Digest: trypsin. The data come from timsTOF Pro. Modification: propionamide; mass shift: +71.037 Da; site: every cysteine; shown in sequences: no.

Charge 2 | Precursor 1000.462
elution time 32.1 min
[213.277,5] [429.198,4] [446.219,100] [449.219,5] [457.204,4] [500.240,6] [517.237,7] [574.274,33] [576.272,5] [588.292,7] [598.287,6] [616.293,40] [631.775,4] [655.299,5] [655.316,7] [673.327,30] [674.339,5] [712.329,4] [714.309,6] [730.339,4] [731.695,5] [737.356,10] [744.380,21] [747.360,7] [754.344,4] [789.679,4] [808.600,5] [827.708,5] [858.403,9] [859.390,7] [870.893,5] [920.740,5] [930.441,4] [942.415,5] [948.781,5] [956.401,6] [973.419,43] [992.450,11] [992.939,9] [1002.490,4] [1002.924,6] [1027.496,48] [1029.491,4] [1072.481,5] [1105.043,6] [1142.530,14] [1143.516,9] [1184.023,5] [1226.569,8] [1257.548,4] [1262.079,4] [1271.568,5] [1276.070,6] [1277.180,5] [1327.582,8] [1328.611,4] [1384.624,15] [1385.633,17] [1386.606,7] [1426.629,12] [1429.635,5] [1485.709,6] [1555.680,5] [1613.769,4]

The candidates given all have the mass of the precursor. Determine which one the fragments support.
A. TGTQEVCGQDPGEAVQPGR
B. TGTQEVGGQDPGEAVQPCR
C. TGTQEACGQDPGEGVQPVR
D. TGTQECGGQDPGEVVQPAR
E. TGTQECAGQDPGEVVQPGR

B, sequence TGTQEVGGQDPGEAVQPCR. A count of matched b and y ions gives 3 for A, 15 for B, 1 for C, 2 for D and 2 for E.

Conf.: 0.99
Matched peaks:
m/z 446.219: y3
m/z 574.274: y4
m/z 744.380: y6
m/z 930.441: y8
m/z 1027.496: y9
m/z 1142.530: y10
m/z 1384.624: y13
m/z 870.893: y16(2+)
m/z 616.293: b6
m/z 673.327: b7
m/z 730.339: b8
m/z 858.403: b9
m/z 973.419: b10
m/z 1327.582: b14
m/z 1426.629: b15
m/z 429.198: y3-NH3
m/z 598.287: b6-H2O
m/z 655.299: b7-H2O
m/z 712.329: b8-H2O
m/z 956.401: b10-NH3
m/z 1385.633: y13 13C